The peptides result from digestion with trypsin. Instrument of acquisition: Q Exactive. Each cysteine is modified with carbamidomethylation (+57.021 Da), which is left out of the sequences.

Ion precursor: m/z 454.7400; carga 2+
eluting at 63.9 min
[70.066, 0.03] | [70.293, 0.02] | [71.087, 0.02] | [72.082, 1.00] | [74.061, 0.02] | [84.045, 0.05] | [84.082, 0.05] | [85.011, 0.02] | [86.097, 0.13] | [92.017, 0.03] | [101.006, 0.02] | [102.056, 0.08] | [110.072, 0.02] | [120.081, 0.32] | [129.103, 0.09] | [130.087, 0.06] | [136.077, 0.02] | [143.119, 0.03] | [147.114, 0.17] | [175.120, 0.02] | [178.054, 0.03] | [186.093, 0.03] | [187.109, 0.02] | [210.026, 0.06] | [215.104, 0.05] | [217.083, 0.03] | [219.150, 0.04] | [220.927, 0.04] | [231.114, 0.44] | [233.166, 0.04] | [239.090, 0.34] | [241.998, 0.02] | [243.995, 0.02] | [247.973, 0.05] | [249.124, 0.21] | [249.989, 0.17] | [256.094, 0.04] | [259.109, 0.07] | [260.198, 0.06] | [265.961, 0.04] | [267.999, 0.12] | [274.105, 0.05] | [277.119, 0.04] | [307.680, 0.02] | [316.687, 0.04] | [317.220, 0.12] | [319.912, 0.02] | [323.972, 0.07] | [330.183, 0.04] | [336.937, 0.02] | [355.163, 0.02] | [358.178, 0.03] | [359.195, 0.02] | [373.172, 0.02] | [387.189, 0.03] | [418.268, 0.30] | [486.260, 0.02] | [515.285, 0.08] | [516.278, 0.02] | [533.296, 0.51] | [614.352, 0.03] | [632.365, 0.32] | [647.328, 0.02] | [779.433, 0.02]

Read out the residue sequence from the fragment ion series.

Neutral precursor mass: 907.465 Da, from m/z 454.7400 at charge 2+.

y series (read from the C-terminus; start 19.018, water plus a proton):
y1 147.114: +128.096 = K
y2 260.198: +113.084 = L/I
y3 317.220: +57.022 = G
y4 418.268: +101.048 = T
y5 533.296: +115.028 = D
y6 632.365: +99.069 = V
y7 779.433: +147.068 = F
From the last y ion up to MH+: 129.04 = E

Peptide: EFVDTGLK | calculated mass: 907.465 Da. The mass differences alone cannot distinguish L from I.

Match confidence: 0.99
Annotation: 72.08 (imm V), 74.06 (imm T), 84.05 (imm E-18), 84.08 (imm K-17), 86.10 (imm L/I), 102.06 (a1), 120.08 (imm F), 129.10 (y1-18), 130.09 (y1-17), 147.11 (y1), 187.11 (internal-VD-28), 215.10 (internal-VD), 217.08 (internal-DT), 249.12 (a2), 256.09 (internal-DTG-18), 259.11 (b2-18), 260.20 (y2), 274.11 (internal-DTG), 277.12 (b2), 307.68 (y6-18^2+), 316.69 (y6^2+), 317.22 (y3), 358.18 (b3-18), 373.17 (internal-VDTG), 387.19 (internal-DTGL), 418.27 (y4), 515.29 (y5-18), 533.30 (y5), 614.35 (y6-18), 632.37 (y6), 779.43 (y7)